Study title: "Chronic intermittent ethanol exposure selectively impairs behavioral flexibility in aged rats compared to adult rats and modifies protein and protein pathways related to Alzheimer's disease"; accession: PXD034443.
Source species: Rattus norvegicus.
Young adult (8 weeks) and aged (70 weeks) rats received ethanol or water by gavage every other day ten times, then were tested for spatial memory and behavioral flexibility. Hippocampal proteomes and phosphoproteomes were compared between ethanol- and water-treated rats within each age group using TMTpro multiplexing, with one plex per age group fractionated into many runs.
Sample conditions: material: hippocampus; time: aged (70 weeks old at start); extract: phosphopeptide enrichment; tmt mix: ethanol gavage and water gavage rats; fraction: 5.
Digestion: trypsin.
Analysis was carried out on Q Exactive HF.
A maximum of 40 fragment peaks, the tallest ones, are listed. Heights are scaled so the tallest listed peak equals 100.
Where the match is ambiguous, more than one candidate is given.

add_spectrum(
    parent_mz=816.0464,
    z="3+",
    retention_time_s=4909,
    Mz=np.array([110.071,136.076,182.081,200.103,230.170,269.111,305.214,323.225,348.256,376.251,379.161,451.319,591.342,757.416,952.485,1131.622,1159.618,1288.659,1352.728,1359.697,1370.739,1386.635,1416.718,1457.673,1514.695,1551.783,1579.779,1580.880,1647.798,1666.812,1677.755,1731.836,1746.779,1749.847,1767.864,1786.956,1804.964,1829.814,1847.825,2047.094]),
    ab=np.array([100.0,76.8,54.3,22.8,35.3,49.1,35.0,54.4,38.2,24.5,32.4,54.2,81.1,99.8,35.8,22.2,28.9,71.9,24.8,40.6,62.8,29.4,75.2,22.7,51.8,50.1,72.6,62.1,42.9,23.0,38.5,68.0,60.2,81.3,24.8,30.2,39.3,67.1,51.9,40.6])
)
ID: (tmtpro)-ASQPS(ph)PPAHEAGYSTLAQSY - firm
Chemical formula: C98[13C]7H158N25[15N]2O38P | Theoretical neutral mass: 2445.1174 Da | Backbone bonds with an ion: 8 of 19 | Observed mass: 2445.117 Da
Fragment ions:
182.081: y1
269.111: y2
376.251: b1
591.342: b3
1386.635: b10
1457.673: b11
1514.695: b12
1677.755: b13
379.161: y3-H2O
757.416: b5-H3PO4
1159.618: b9-H3PO4
1288.659: b10-H3PO4
1359.697: b11-H3PO4
1416.718: b12-H3PO4
1579.779: b13-H3PO4
1666.812: b14-H3PO4
1746.779: b14-H2O
1767.864: b15-H3PO4
1847.825: b15-H2O
348.256: a1
200.103: internal-AQ
110.071: imm(H)
136.076: imm(Y)
305.214: intact tag